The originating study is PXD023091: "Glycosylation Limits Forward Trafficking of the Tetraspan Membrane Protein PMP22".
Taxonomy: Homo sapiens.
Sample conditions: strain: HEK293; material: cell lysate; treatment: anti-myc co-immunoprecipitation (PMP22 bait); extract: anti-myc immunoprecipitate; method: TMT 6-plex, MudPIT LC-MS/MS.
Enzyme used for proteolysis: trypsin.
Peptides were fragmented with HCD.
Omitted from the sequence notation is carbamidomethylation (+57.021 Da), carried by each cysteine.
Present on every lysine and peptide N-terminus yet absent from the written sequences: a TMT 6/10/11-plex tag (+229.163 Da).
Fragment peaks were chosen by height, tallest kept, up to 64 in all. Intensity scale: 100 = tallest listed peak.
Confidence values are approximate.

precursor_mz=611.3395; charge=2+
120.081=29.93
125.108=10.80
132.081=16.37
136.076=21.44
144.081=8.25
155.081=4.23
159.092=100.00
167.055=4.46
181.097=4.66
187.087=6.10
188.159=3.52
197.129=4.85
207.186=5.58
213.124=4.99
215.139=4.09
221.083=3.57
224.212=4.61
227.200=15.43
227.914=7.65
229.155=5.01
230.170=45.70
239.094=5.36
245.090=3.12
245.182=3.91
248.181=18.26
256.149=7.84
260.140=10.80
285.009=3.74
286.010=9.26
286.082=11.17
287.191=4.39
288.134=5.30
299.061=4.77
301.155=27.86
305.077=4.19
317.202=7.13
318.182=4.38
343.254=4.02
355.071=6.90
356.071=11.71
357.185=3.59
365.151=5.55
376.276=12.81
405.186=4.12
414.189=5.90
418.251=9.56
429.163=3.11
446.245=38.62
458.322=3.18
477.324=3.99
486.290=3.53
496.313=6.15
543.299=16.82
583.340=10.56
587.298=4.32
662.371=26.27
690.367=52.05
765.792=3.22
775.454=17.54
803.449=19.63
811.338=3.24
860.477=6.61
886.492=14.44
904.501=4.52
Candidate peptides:
- SEPFLTWL (0.95)
Elemental formula: C57[13C]4H89N10[15N]O15
Share of listed intensity explained: 52%
Bonds covered: 6 of 7
Source protein: WW domain-containing transcription regulator protein 1 (WWTR1, Q9GZV5)
Location: 393-400
Protein's organism: Homo sapiens
Measured neutral mass: 1220.664 Da
Fragment ions: 318.18 = y2; 317.20 = b1; 446.25 = b2; 543.30 = b3; 690.37 = b4; 803.45 = b5; 904.50 = b6; 886.49 = b6-H2O; 418.25 = a2; 662.37 = a4; 775.45 = a5; 120.08 = immonium F; 159.09 = immonium W; 230.17 = intact tag